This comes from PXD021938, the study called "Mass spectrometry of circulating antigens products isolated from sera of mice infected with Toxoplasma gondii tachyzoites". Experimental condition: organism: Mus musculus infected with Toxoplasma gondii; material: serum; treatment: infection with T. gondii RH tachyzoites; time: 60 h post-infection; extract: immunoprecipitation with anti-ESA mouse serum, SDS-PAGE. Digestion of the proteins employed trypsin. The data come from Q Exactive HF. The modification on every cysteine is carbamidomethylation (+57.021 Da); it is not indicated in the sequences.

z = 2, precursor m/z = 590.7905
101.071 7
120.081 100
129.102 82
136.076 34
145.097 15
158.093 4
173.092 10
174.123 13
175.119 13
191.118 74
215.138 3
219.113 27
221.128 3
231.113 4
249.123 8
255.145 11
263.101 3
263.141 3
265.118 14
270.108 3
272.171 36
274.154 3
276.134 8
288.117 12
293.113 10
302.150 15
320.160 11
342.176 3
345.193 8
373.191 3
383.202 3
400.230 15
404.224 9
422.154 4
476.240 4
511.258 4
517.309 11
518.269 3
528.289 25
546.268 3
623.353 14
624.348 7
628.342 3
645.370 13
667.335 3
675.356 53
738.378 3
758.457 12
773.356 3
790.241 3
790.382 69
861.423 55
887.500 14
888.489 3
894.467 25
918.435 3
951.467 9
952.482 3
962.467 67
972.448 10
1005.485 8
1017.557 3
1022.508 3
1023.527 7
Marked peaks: 101.07: immonium Q; 120.08: immonium F; 145.10: internal TA-CO; 158.09: y1-NH3; 173.09: internal TA; 175.12: y1; 191.12: a2; 219.11: b2; 221.13: internal FT-CO; 231.11: internal FT-H2O; 249.12: internal FT; 255.15: y2-NH3; 263.10: internal DF; 270.11: internal TAD-H2O; 272.17: y2; 276.13: internal FQ; 288.12: internal TAD; 302.15: b3-H2O; 320.16: b3; 373.19: b4-H2O; 383.20: y3-NH3; 400.23: y3; 511.26: y4-NH3; 528.29: y4; 546.27: y9-H2O(2+); 675.36: y5; 773.36: y6-NH3; 790.38: y6; 861.42: y7; 962.47: y8
Potential peptides:
1. AFTADFQQPR - very strong, 99%
Formula: C53H77N15O16
Intensity explained: 66%
Bond coverage: 8 of 9
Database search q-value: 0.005
Specificity: one end was not made by the enzyme
Residues whose order the peaks leave open: A1-F2